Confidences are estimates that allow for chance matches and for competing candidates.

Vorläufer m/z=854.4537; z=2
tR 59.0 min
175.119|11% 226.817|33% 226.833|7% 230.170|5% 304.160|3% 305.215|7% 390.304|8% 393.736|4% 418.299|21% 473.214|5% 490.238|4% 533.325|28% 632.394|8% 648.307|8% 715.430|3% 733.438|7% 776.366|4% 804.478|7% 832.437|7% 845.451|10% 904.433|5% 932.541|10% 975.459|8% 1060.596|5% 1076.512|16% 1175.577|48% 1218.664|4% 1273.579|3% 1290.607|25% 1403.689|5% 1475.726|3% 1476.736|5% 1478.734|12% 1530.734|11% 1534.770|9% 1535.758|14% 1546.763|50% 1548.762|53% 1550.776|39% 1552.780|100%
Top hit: (tmtpro)-IDVTAQQGTWER, probability 99%
Modifications: a TMTpro tag on the N-terminus
Elemental formula: C68[13C]7H119N19[15N]2O24
Precursor mass error: +0.9 ppm
Intensity explained: 42%
Backbone bonds with an ion: 10 of 11
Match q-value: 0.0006
Observed mass: 1706.893 Da
Fragment annotation:
175.119	y1
304.160	y2
305.215	cleaved tag
390.304	a1
418.299	b1
473.214	y3-NH3
490.238	y3
533.325	b2
632.394	b3
648.307	y5
715.430	b4-H2O
733.438	b4
776.366	y6
804.478	b5
845.451	precursor-H2O(2+)
904.433	y7
932.541	b6
975.459	y8
1060.596	b7
1076.512	y9
1175.577	y10
1218.664	b9
1273.579	y11-NH3
1290.607	y11

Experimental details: Protein digestion was performed with trypsin. Instrument for these spectra: Orbitrap Fusion Lumos.